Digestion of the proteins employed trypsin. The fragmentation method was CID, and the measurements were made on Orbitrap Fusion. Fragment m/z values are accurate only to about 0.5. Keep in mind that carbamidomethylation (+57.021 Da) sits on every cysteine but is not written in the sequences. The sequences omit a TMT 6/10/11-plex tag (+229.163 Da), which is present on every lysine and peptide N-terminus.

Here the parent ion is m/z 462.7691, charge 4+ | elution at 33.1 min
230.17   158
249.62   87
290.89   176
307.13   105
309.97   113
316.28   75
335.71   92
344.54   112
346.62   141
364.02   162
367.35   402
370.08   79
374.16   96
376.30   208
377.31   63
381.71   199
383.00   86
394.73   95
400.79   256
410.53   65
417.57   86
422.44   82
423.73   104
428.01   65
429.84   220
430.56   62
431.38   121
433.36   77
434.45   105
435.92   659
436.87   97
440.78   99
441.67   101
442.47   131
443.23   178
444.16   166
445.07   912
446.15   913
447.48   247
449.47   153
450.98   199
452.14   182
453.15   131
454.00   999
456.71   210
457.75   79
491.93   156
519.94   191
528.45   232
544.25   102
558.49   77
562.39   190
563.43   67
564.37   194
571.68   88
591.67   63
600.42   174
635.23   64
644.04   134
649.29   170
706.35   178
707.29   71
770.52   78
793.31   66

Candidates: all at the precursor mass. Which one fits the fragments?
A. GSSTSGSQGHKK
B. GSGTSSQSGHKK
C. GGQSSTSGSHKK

GSSTSGSQGHKK, labeled A.

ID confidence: 99%
Ions assigned: 367.35: y2^2+ | 374.16: b2 | 376.30: y1 | 377.31: y1 iso1 | 433.36: a3 | 435.92: y3^2+ | 443.23: b3-H2O | 558.49: b10^2+ | 562.39: b4 | 563.43: b4 iso1 | 600.42: y7^2+ | 644.04: y8^2+ | 649.29: b5 | 706.35: b6 | 707.29: b6 iso1 | 793.31: b7